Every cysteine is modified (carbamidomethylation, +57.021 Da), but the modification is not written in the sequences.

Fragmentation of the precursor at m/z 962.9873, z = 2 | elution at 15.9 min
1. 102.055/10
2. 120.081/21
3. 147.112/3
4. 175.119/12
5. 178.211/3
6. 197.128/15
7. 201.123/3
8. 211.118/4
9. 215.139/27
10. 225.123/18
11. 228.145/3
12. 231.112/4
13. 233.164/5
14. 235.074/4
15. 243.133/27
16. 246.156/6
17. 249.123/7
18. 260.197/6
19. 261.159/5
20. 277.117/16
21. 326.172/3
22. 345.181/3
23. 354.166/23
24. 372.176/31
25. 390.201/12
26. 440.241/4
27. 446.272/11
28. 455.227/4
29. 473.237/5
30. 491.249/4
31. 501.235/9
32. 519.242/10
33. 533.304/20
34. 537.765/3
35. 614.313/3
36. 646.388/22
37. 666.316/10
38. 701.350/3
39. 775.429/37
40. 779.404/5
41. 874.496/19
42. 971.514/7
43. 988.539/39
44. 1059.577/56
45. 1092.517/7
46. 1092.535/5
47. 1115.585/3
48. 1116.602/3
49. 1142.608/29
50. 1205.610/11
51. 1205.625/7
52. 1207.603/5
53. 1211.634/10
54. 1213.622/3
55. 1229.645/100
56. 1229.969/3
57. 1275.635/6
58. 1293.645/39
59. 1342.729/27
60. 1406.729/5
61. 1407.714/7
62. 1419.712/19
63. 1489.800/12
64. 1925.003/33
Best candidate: ELEFLSM[Oxidation]ANVELSSLAR
Posterior probability: 99%
Alternative assignments: none in contention
Chemical formula: C83H137N21O29S
Theoretical neutral mass: 1923.9612 Da
Mass error: -0.6 ppm
Intensity explained: 79%
Bond coverage: 13 of 16
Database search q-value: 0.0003
Neutral mass: 1923.960 Da
Residues whose order the peaks leave open: E1-L2, S6-M7, S14-L15
Peak assignments: y12-CH4SO (1229.645) | y10 (1059.577) | y12 (1293.645) | y9 (988.539) | y7 (775.429) | b3 (372.176) | y11-CH4SO (1142.608) | y13-CH4SO (1342.729) | b2 (243.133) | a2 (215.139) | b3-H2O (354.166) | y6 (646.388) | imm F (120.081) | y5 (533.304) | y8 (874.496) | b2-H2O (225.123) | internal-EF (277.117) | y14-CH4SO (1489.800) | internal-LEF (390.201) | y1 (175.119) | y4 (446.272) | a1 (102.055) | b4 (519.242) | b4-H2O (501.235) | internal-EF-CO (249.123) | y9-NH3 (971.514) | y12-H2O (1275.635) | y2 (246.156) | y13 (1406.729) | internal-FL-CO (233.164) | internal-FL (261.159) | a4 (491.249) | internal-SM[Oxidation] (235.074) | b6-H2O (701.350) | b5-H2O (614.313) | y2-H2O (228.145) | internal-LS (201.123)

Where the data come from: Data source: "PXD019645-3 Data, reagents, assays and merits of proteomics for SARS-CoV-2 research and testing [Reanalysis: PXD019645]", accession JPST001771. Sample details: material: cells. The protease used was trypsin. Mass spectrometer used: Orbitrap Fusion Lumos.